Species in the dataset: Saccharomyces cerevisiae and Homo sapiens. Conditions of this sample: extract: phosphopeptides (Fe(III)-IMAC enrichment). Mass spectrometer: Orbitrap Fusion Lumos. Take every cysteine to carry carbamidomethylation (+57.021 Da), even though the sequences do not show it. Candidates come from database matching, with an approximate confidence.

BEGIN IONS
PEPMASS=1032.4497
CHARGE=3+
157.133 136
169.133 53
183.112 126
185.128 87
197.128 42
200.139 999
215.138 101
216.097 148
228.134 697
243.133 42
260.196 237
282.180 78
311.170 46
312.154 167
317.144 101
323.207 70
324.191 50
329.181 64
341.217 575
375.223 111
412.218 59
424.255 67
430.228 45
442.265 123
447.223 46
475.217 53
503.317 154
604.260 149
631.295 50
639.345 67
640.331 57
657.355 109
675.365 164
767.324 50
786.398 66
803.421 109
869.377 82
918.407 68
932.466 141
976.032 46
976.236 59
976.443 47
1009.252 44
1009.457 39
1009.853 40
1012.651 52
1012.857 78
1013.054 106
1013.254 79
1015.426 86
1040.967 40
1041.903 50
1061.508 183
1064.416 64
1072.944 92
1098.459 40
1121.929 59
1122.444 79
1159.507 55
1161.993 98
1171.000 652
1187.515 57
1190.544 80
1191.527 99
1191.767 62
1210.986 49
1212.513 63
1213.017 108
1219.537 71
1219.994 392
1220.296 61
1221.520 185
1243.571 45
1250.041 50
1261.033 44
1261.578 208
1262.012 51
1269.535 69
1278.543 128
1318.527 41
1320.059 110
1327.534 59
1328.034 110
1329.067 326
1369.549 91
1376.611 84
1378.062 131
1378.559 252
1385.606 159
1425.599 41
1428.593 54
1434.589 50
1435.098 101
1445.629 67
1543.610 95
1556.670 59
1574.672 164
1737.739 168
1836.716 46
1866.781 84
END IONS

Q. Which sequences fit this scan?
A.
#1 NLLTNTPVDYEYES(ph)DAEEEQGDKDIK [almost certain, 99%]

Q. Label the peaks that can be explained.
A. y2 260.196, y3 375.223, y4 503.317, y6 675.365, y7 803.421, y8 932.466, y9 1061.508, y10 1190.544, y11 1261.578, y11(2+) 631.295, y12 1376.611, y13 1543.610, y17(2+) 1064.416, y18(2+) 1121.929, y20(2+) 1219.994, y22(2+) 1327.534, y23(2+) 1378.062, y24(2+) 1434.589, b2 228.134, b3 341.217, b4 442.265, b6 657.355, y6-18(2+) 329.181, y7-17 786.398, y13-98 1445.629, y14-98 1574.672, y15-98 1737.739, y15-98(2+) 869.377, y16-98 1866.781, y17-98(2+) 1015.426, y18-98(2+) 1072.944, y20-98(2+) 1171.000, y20-18(2+) 1210.986, y21-98(2+) 1221.520, y22-98(2+) 1278.543, y22-18(2+) 1318.527, y23-98(2+) 1329.067, y24-98(2+) 1385.606, y24-18(2+) 1425.599, b3-18 323.207, b3-17 324.191, b4-18 424.255, b6-18 639.345, b6-17 640.331, b11-17 1243.571, a2 200.139, int PV-28 169.133, int PV 197.128, int LT 215.138, int TN 216.097, int PVD 312.154, int TNT 317.144, int NTPV 412.218, int LTNT 430.228, int PVDY 475.217, int PVDYE 604.260, int PVDYEY 767.324, y18(2+) isotope 1122.444, y22(2+) isotope 1328.034, y23(2+) isotope 1378.559, y24(2+) isotope 1435.098

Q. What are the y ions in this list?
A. y2, y3, y4, y6, y7, y8, y9, y10, y11, y12, y13, y17, y18, y20, y22, y23 and y24.